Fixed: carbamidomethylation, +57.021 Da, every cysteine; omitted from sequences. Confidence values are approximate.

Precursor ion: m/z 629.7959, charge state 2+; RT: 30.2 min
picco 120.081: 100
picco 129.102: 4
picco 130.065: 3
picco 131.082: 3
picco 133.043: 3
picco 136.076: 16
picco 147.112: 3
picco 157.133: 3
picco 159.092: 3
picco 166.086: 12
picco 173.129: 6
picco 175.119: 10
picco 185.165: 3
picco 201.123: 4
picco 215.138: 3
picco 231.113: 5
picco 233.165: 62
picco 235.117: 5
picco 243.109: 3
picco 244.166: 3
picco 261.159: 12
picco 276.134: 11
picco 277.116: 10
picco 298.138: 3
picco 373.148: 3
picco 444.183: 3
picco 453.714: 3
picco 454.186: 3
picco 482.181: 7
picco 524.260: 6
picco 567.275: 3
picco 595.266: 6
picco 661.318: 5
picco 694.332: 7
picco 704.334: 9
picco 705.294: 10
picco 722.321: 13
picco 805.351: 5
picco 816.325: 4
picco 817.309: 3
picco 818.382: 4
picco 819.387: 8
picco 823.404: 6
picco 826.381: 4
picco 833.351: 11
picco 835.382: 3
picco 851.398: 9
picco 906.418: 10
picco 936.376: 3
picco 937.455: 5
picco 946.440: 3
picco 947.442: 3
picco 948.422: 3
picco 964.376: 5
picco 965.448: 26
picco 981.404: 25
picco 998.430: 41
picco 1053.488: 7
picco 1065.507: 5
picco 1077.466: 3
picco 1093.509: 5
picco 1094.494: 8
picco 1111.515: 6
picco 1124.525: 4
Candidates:
#1 FLGDRDFNQF (confidence 0.99)
Formula: C58H79N15O17 | Intensity explained: 63% | Bonds covered: 7 of 9 | Protein's organism: Homo sapiens | Observed mass: 1257.577 Da
Fragment annotation:
ion	m/z
y1	166.086
y6	826.381
y8	998.430
y9	1111.515
b2	261.159
b6	704.334
b7	851.398
b8	965.448
b9	1093.509
y2-18	276.134
y2-17	277.116
y8-17	981.404
y9-17	1094.494
b8-18	947.442
b8-17	948.422
a2	233.165
a7	823.404
a8	937.455
a9	1065.507
NQ internal	243.109
GDRD internal	444.183
Imm-F	120.081

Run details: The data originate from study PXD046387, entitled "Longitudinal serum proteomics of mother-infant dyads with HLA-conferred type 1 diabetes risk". The sample was taken from Homo sapiens. Serum diluted in 8 M urea, reduced (DTT), alkylated (IAA), trypsin digested, SepPak desalted; 500 ng on EASY-nLC 1200 with 40 cm C18 column, Q Exactive HF, data-dependent top-15 HCD. Sample details: material: cord blood serum; clinical group: HLA-conferred type 1 diabetes risk; time: birth. enzyme=trypsin. Mass spectrometer: Q Exactive HF. Fragmentation method: HCD.